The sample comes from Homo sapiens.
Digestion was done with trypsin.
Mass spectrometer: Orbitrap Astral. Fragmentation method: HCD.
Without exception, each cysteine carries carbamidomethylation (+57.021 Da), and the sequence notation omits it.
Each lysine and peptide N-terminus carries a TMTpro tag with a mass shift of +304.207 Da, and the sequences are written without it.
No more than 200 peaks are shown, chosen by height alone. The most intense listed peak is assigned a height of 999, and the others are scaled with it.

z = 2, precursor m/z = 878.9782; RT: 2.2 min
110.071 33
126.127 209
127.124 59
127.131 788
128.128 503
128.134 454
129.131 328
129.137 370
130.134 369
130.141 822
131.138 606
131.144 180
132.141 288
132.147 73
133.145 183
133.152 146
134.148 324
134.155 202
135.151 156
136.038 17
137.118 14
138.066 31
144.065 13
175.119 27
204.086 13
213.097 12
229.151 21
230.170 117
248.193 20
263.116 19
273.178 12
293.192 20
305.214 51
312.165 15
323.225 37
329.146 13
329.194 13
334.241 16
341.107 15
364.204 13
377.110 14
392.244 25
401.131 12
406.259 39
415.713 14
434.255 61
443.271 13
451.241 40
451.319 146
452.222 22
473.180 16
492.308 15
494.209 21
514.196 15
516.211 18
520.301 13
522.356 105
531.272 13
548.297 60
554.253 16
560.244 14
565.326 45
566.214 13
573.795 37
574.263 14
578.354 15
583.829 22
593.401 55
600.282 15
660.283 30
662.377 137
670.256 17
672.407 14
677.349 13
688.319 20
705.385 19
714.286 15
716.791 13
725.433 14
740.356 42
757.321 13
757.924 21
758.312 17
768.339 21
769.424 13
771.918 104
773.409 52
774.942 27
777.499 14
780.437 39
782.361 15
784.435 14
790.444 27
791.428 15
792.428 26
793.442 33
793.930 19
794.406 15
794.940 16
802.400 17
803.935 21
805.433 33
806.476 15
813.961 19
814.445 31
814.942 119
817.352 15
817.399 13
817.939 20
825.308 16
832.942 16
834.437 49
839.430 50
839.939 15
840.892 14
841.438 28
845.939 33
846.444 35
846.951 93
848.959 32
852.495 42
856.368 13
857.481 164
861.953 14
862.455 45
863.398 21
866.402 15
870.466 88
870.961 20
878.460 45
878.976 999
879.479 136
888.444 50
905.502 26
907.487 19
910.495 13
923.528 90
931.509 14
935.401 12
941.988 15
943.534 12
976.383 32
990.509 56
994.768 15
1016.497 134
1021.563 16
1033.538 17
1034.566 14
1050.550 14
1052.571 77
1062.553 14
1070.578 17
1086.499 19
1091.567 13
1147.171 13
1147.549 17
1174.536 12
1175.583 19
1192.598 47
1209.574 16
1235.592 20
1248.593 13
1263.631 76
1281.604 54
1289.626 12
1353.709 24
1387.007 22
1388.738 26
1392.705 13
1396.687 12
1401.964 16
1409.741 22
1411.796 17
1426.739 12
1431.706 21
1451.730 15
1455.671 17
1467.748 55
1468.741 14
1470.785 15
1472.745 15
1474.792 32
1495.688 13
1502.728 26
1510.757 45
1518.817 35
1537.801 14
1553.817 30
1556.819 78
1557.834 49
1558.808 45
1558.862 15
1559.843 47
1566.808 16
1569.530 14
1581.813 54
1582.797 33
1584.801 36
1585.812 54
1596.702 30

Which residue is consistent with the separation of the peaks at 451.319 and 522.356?
The gap comes to 71.037. The residue that fits is alanine (A), residue mass 71.037.

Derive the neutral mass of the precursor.
It comes to 1755.942 Da, via (m/z − 1.00728) × 2.

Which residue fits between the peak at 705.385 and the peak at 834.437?
The two peaks differ by 129.052; this matches glutamate (E), residue mass 129.043.

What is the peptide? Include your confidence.
ENR(cit)EAQMAAK
ID confidence: 0.90

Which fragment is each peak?
126.127,reporter ion
127.124,reporter ion
127.131,reporter ion
128.128,reporter ion
128.134,reporter ion
129.131,reporter ion
129.137,reporter ion
130.134,reporter ion
130.141,reporter ion
131.138,reporter ion
131.144,reporter ion
132.141,reporter ion
132.147,reporter ion
133.145,reporter ion
133.152,reporter ion
134.148,reporter ion
134.155,reporter ion
135.151,reporter ion
305.214,intact tag
329.146,internal EAQ
406.259,a1
434.255,b1
451.319,y1
520.301,a2
522.356,y2
531.272,b2-NH3
548.297,b2
574.263,b7-NH3²⁺
593.401,y3
705.385,b3
817.399,b4-NH3
834.437,b4
852.495,y5
870.466,p-NH3²⁺
870.961,p-NH3²⁺ 13C
878.976,p²⁺
879.479,p²⁺ 13C
888.444,b5-NH3
923.528,y6
1016.497,b6-NH3
1033.538,b6
1034.566,y7-H2O
1052.571,y7
1147.549,b7-NH3
1235.592,b8
1289.626,b9-NH3

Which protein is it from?
Stathmin (STMN1, P16949), residues 110 to 119.

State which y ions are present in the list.
y1, y2, y3, y5, y6 and y7.